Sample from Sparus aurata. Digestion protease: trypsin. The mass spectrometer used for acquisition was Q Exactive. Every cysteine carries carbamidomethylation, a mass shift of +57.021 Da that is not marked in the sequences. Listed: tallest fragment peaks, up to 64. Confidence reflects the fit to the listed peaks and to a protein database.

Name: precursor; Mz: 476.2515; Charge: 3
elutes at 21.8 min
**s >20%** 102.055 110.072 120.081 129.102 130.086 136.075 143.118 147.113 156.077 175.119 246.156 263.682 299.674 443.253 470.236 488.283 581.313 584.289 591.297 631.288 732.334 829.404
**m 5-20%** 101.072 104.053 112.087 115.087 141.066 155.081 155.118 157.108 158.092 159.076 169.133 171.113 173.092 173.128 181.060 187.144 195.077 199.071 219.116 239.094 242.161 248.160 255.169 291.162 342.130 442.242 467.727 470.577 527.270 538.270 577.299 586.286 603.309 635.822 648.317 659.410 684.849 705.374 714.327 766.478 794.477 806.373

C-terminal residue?
Arginine, written R.

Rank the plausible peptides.
1) RAVRDPEDLEAR	0.99

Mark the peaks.
ion	m/z
imm(E)	102.06
imm(R-NH3)	112.09
y1-H2O	157.11
y1-NH3	158.09
y1	175.12
b4^2+	242.16
y2	246.16
b5-NH3^2+	291.16
b5^2+	299.67
DPE internal	342.13
AVRD internal	442.24
b8^2+	470.24
precursor-NH3^3+	470.58
y4	488.28
b5-NH3	581.31
y5-NH3	586.29
b10^2+	591.30
y5	603.31
y11^2+	635.82
y7	829.40

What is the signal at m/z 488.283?
The peak at m/z 488.283 is y4: the last 4 residues (LEAR), charge 1+.

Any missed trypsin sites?
Missed sites: 2, after R1 and R4.

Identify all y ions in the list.
y1, y2, y4, y5, y7 and y11.

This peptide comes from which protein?
Hydroxyacid-oxoacid transhydrogenase, mitochondrial (ADHFE1, A0A671TVC4), residues 328 to 339.